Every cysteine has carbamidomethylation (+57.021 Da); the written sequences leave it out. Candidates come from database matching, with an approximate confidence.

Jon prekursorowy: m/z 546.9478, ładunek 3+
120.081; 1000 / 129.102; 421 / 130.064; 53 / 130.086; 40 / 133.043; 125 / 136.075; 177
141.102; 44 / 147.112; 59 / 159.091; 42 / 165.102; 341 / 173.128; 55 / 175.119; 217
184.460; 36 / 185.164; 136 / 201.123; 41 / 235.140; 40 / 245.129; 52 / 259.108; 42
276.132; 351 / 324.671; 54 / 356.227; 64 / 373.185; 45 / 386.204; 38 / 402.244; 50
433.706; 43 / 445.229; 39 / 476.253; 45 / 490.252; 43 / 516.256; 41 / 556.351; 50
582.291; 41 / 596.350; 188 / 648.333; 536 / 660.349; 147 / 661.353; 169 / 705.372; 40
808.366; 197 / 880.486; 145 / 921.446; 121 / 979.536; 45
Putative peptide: FQVTK[+114.0429]LCPFQEK (prob. 99%)
PTMs: a diglycine remnant of ubiquitin on K5; Molecular formula: C74H115N19O21S; Calculated monoisotopic mass: 1637.8236 Da; Precursor error: -1.2 ppm; Explained intensity: 62%; Bond coverage: 6 of 11; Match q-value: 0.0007; From protein: General transcription factor IIH subunit 1 (Gtf2h1, Q9DBA9); Taxon: Mus musculus; Precursor neutral mass: 1637.822 Da
Annotation: imm F = 120.08 | y1-H2O = 129.10 | y1-NH3 = 130.09 | imm C(cam) = 133.04 | y1 = 147.11 | VT-CO internal = 173.13 | VT internal = 201.12 | PF internal = 245.13 | b2-NH3 = 259.11 | b2 = 276.13 | y5(2+) = 324.67 | K[+114.0429]L internal = 356.23 | PFQ internal = 373.19 | y3-H2O = 386.20 | b4 = 476.25 | K[+114.0429]LC internal = 516.26 | y8(2+) = 582.29 | y5 = 648.33 | y6 = 808.37 | y7 = 921.45

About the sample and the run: The sample was prepared from Mus musculus. Sample conditions: material: macrophages; treatment: interleukin-4; extract: K-ε-GG ubiquitin remnant peptide enrichment. The protease used was trypsin. Data were collected with HCD fragmentation on Q Exactive.